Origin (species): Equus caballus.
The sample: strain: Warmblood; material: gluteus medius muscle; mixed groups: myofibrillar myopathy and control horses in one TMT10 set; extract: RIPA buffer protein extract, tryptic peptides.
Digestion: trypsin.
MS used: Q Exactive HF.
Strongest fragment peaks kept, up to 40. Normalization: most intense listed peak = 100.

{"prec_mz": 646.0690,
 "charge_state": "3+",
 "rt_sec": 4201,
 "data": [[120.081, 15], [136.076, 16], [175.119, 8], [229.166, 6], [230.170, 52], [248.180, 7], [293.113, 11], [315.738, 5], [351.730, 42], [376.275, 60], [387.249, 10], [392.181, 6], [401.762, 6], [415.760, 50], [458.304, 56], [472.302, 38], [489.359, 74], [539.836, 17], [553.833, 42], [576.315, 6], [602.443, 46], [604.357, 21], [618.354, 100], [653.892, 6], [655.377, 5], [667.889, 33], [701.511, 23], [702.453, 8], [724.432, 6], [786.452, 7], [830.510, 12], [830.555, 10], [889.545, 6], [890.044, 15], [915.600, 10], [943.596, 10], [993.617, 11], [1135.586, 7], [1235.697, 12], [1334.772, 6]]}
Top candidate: (+229.16)-K(+229.16)DAGIYEVILK(+229.16)
Confidence: confident, 99%
Chemical formula: C82[13C]12H157N16[15N]3O23
Precursor mass error: -8.3 ppm
Cleavages seen: 9 of 10
Annotation: 618.35 -> b7^2, 489.36 -> y2, 376.28 -> y1, 230.17 -> cleaved tag, 415.76 -> b4^2, 602.44 -> y3, 351.73 -> b2^2, 553.83 -> b6^2, 472.30 -> b5^2, 667.89 -> b8^2, 701.51 -> y4, 136.08 -> immonium Y, 1235.70 -> b7, 830.51 -> b4, 293.11 -> internal YE, 993.62 -> y6, 830.56 -> y5, 943.60 -> b5, 915.60 -> a5, 387.25 -> b3^2, 702.45 -> b2, 1334.77 -> b8, 724.43 -> b9^2, 392.18 -> internal YEV